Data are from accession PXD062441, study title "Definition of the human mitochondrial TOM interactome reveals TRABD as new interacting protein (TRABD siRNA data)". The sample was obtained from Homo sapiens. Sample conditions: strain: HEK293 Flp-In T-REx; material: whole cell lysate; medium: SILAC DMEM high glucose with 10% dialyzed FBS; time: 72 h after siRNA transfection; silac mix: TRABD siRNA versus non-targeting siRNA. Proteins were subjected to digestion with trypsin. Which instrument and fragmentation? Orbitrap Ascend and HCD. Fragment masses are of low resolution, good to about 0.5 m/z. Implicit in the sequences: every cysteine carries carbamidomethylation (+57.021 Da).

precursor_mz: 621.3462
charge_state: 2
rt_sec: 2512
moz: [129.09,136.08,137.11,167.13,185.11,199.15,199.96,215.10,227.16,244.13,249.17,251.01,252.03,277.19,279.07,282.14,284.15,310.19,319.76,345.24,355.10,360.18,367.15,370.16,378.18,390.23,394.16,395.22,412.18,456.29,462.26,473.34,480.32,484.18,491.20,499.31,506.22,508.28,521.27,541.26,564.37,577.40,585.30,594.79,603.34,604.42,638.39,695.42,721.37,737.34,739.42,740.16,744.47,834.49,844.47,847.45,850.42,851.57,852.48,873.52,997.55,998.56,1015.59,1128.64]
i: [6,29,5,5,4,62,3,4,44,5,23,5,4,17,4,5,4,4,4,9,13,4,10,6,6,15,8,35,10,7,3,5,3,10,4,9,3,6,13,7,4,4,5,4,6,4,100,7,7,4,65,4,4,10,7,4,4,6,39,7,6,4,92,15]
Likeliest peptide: ILYLTPEQEK[+8.0142]
Match confidence: 99%
Elemental formula: C51[13C]6H92N10[15N]2O18 | Backbone bonds with an ion: 8 of 9 | Source protein: Eukaryotic peptide chain release factor subunit 1 (ETF1, P62495) | Protein positions: 343-352 | Protein's organism: Homo sapiens | Precursor neutral mass: 1240.678 Da | Residues whose order the peaks leave open: E9-K10
Fragment assignments: 136.08 imm Y, 199.15 a2, 227.16 b2, 284.15 y2, 319.76 y5++, 370.16 y6++, 390.23 b3, 394.16 y3-H2O, 395.22 y3-NH3, 412.18 y3, 499.31 y8-H2O++, 508.28 y8++, 541.26 y4, 604.42 b5, 638.39 y5, 721.37 y6-H2O, 739.42 y6, 834.49 y7-H2O, 852.48 y7, 997.55 y8-H2O, 1015.59 y8, 1128.64 y9